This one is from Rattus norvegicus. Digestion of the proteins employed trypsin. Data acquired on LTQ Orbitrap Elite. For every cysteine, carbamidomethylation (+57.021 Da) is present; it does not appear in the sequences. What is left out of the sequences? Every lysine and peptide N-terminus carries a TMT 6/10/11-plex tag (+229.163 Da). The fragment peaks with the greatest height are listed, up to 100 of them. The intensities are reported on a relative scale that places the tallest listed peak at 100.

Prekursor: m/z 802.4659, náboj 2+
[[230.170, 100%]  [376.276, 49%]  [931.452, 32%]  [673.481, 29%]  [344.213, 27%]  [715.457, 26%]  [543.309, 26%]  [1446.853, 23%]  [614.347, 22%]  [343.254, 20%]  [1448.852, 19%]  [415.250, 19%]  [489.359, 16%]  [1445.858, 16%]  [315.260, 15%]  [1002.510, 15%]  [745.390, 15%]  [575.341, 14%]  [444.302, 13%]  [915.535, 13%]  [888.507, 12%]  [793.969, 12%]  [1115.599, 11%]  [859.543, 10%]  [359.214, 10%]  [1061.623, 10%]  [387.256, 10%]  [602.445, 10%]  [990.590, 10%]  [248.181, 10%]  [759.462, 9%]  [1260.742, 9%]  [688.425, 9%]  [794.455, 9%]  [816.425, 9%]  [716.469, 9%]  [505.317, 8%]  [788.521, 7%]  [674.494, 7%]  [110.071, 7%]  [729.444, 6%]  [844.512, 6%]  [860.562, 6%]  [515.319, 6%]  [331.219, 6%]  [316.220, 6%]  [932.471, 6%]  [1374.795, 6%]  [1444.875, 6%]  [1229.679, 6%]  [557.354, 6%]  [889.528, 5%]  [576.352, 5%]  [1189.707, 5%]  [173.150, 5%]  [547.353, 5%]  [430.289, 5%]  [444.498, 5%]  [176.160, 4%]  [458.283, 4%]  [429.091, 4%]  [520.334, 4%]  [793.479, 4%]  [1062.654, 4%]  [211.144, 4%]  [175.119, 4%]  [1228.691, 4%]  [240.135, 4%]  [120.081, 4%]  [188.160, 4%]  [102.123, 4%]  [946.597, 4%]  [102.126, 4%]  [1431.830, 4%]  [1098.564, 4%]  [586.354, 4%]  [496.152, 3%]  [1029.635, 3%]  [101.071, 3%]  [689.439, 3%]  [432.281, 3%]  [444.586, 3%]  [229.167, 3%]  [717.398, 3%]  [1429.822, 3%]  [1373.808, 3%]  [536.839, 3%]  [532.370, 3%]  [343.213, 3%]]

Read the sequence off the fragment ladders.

Given a precursor m/z of 802.4659 and a charge of 2+, the neutral mass equals 1602.917 Da.

Take water plus a proton (19.018) as the start and read the y series from the C-terminus:
y1 376.276: +357.258 = K(+229.16)
y2 489.359: +113.083 = L/I
y3 602.445: +113.086 = L/I
y4 673.481: +71.036 = A
y? 859.543: +186.062 = a gap, perhaps W, or A + D, or E + G
y? 990.590: +131.047 = M
y? 1061.623: +71.033 = A
From the last y ion up to MH+: 542.30 = residues not identified by this step

b ladder from the N-terminus, baseline proton = 1.007:
b1 344.213: +343.206 = N with the terminal +229.16
b2 415.250: +71.037 = A
b3 543.309: +128.059 = Q
b4 614.347: +71.038 = A
b5 745.390: +131.043 = M
b6 816.425: +71.035 = A
b7 931.452: +115.027 = D

The matched peptide reads NAQAMADALLK and has a calculated mass of 1602.917 Da. These steps cannot tell L from I.

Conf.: near certain, 99%
Ion assignments:
- 101.071: immonium Q
- 230.170: whole tag
- 316.220: a1
- 344.213: b1
- 376.276: y1
- 387.256: a2
- 415.250: b2
- 489.359: y2
- 515.319: a3
- 543.309: b3
- 586.354: a4
- 602.445: y3
- 614.347: b4
- 673.481: y4
- 745.390: b5
- 816.425: b6
- 859.543: y6
- 931.452: b7
- 990.590: y7
- 1061.623: y8